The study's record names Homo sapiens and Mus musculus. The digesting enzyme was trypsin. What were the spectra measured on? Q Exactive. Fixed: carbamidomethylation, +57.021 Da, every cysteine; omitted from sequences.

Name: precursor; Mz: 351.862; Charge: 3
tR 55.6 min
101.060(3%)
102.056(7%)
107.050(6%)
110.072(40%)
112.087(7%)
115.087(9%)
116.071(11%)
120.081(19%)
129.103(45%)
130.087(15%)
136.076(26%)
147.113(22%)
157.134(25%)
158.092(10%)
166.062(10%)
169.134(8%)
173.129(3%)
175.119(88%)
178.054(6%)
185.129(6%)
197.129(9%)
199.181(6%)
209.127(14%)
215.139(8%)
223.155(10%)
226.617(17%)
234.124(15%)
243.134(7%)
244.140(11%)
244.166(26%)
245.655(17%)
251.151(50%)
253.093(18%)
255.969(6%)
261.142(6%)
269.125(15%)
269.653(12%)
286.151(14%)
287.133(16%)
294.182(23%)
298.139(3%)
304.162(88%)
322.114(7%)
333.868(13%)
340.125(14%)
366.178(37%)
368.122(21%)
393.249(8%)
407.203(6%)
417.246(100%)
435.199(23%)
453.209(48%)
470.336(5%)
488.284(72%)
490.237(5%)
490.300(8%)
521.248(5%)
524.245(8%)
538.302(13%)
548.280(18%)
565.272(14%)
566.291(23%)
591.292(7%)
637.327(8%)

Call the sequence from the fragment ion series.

The precursor at m/z 351.862 with charge 3+ has a neutral mass of 1052.564 Da.

Reading the y ions from the C-terminus, with water plus a proton (19.018) as the start:
y1 175.119: +156.101 = R
y2 304.162: +129.043 = E
y3 417.246: +113.084 = L/I
y4 488.284: +71.038 = A
From the last y ion to the whole peptide (MH+): 565.29 = a gap that this step does not resolve

b series read N-terminus first; origin at a proton (1.007):
b2 251.151: +250.144 = a gap that may be H + L/I (this step gives no order)
b3 366.178: +115.027 = D
b4 453.209: +87.031 = S
b5 566.291: +113.082 = L/I
b6 637.327: +71.036 = A
Beyond the last b ion, up to the whole peptide (MH+, less water): 398.23 = a gap that this step does not resolve

These steps get as far as (250.144 Da)DSLALER, leaving the gaps open. Mass does not tell L from I, so L stands for either.

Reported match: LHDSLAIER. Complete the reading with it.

Gap 250.144 -> LH (250.143)
The peptide's calculated mass is 1052.561 Da.

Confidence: 0.99
Peak annotations: y3 at 417.246, y2 at 304.162, y1 at 175.119, y4 at 488.284, b2 at 251.151, b4 at 453.209, H immonium at 110.072, b3 at 366.178, LA-CO internal at 157.134, b5 at 566.291, b4-H2O at 435.199, b5-H2O at 548.280, HD internal at 253.093, y2-NH3 at 287.133, HDS internal at 340.125, y2-H2O at 286.151, y3++ at 209.127, a5 at 538.302, y1-NH3 at 158.092, a2 at 223.155, IE-CO internal at 215.139, b6 at 637.327, E immonium at 102.056, HDS-H2O internal at 322.114, IE internal at 243.134, R-NH3 immonium at 112.087, LA internal at 185.129